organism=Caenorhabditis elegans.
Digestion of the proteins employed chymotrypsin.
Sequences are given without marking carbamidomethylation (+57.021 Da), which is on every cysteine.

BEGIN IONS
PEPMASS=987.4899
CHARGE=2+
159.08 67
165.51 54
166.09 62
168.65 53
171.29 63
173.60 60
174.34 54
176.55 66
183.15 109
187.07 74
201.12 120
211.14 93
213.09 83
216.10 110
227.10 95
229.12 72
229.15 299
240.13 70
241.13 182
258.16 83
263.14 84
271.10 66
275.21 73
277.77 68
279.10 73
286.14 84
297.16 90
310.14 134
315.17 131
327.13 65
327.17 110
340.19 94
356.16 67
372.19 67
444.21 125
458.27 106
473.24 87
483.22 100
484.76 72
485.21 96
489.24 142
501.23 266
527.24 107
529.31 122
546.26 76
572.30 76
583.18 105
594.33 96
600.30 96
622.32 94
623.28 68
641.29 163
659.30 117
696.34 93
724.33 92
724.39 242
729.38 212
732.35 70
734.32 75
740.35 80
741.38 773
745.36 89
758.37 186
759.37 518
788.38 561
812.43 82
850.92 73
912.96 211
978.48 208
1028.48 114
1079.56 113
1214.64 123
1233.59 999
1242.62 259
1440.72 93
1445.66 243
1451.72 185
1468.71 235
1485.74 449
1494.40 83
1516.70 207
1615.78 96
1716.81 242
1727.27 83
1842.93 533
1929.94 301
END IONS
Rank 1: TRTVAPDARQYPEPIEM
Est. probability: 99%
Mods: none
Molecular formula: C85H136N24O28S
Matched intensity: 38%
Cleavages seen: 10 of 16
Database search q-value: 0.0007
Protein match: Vitellogenin-6 (vit-6, P18948)
Measured neutral mass: 1972.965 Da
Residues the ladder does not order: T1-R2, P6-D7, Q10-E13, P14-I15
Marked peaks:
241.13: b2-NH3
258.16: b2
279.10: y2
340.19: internal EPI
458.27: b4
484.76: b9 2+
489.24: y4
529.31: b5
741.38: b7
812.43: b8
912.96: b16 2+
978.48: p-H2O 2+
1079.56: b10-NH3
1233.59: y10
1242.62: b11-NH3
1445.66: y12
1468.71: b13-NH3
1485.74: b13
1516.70: y13
1615.78: y14
1716.81: y15